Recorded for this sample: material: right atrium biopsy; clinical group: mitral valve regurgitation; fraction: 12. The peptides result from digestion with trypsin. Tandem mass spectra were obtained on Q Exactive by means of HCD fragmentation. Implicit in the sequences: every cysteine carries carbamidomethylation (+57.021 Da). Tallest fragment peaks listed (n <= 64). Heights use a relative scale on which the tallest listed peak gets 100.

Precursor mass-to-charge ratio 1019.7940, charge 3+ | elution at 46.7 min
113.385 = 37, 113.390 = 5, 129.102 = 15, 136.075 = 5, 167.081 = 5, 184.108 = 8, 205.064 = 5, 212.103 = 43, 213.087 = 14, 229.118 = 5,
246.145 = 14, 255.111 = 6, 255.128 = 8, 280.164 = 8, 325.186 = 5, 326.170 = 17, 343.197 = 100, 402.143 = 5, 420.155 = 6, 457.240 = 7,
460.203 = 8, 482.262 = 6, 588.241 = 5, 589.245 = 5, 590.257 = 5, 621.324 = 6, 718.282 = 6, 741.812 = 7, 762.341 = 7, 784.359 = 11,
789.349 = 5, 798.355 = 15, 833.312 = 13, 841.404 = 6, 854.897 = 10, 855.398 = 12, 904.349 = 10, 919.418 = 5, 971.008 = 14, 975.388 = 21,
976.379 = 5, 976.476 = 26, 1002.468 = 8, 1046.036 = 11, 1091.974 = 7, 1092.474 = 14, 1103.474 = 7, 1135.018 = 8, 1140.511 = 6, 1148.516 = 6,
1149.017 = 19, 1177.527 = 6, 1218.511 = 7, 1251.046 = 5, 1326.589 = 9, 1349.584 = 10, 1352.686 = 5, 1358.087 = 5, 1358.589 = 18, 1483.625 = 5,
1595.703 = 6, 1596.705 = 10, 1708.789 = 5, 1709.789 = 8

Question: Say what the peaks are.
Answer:
y(2)+ +NL	246.145
y(3)+ +P	343.197
y(4)+ +N	457.240
y(7)+ +GM[Oxidation]T	762.341
y(12)+	1349.584
b(4)+	460.203
b(5)+ +E	589.245
b(6)+ +E	718.282
b(7)+ +D	833.312
b(8)+ +A	904.349
b(9)+ +A	975.388
b(10)+ +K	1103.474
b(11)+ +D	1218.511
b(13)++ +TY	741.812
b(14)+ +I	1595.703
b(14)++	798.355
b(15)+ +I	1708.789
b(15)++	854.897
b(16)++ +E	919.418
b(19)++ +CQG	1091.974
b(20)++ +I	1148.516
b(24)++	1358.087
y(2)-NH3+	229.118
y(3)-H2O+	325.186
y(3)-NH3+	326.170
b(14)-H2O++	789.349
internal-NP-CO	184.108
internal-GM[Oxidation]	205.064
internal-NP	212.103
internal-GM[Oxidation]TN	420.155
imm(Y)	136.075
b(15)++ 13C	855.398
b(19)++ 13C	1092.474
b(14)+ 13C	1596.705
b(15)+ 13C	1709.789

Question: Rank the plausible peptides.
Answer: {"KSEDEEDAAKDTYIIECQGIGM[Oxidation]TNPNL": "99%"}

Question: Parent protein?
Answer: RNA 3'-terminal phosphate cyclase (RTCA, O00442), residues 340 to 366.